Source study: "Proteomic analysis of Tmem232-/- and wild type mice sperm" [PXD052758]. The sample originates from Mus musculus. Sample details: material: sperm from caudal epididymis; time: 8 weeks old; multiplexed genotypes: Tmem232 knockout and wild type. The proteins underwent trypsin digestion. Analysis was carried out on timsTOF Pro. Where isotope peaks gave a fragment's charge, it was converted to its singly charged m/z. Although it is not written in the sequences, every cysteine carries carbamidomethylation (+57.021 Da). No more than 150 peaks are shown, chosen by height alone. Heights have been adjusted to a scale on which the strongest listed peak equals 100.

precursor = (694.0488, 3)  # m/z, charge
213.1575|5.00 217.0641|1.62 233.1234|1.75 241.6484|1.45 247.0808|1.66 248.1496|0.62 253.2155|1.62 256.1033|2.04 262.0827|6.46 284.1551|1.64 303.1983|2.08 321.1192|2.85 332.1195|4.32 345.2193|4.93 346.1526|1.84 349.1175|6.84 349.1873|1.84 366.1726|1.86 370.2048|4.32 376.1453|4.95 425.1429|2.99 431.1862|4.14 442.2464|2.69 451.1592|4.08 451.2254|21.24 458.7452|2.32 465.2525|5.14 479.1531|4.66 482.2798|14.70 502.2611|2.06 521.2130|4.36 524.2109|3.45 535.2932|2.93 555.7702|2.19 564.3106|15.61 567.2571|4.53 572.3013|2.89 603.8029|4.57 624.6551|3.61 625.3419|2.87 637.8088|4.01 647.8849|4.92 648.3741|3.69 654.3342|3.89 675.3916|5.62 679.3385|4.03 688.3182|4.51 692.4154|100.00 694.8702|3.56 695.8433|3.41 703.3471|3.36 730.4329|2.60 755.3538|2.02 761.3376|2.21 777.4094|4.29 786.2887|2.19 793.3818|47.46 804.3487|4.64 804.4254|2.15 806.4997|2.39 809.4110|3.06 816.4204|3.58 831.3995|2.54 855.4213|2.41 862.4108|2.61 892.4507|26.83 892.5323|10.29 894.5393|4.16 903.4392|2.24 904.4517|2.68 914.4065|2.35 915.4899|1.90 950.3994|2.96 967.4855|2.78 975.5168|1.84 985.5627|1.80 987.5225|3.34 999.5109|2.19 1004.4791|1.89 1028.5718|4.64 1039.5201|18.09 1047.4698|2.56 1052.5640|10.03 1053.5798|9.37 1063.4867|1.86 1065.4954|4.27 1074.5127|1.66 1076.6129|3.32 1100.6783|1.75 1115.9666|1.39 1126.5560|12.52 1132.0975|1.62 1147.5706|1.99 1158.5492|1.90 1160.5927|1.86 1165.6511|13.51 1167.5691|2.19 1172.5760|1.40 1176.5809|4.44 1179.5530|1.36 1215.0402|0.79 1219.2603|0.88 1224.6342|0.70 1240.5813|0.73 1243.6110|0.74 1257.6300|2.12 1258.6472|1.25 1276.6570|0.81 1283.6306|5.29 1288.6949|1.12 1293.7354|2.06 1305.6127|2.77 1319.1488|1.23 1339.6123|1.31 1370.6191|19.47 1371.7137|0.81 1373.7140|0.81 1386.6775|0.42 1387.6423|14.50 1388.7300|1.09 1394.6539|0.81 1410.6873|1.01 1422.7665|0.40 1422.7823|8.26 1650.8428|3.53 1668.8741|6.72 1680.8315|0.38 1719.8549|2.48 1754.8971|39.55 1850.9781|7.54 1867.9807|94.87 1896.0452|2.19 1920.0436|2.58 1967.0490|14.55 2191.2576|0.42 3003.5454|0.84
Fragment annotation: 213.1575: b2+, 241.6484: y4++, 345.2193: y3+, 465.2525: y4-NH3+, 482.2798: y4+, 675.3916: y6-NH3+, 692.4154: y6+, 777.4094: y13++, 892.5323: y8+, 915.4899: b8+, 975.5168: y17-NH3++, 1028.5718: b9+, 1052.5640: y9+, 1165.6511: y10+, 1257.6300: b11-H2O+, 1293.7354: y11+, 1371.7137: b12-NH3+, 1388.7300: b12+, 1422.7823: y12+, 1650.8428: y14-NH3+, 1754.8971: y15+, 1850.9781: y16-NH3+, 1867.9807: y16+, 1967.0490: y17+
Best hit: IVLSNMEKLCSIPIHGIR, 99%
Formula: C91H158N26O25S2
Precursor error: -4.2 ppm
Bond coverage: 12 of 17
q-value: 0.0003
From protein: Inositol monophosphatase 1 (Impa1, O55023)
Organism: Mus musculus
Precursor neutral mass: 2079.125 Da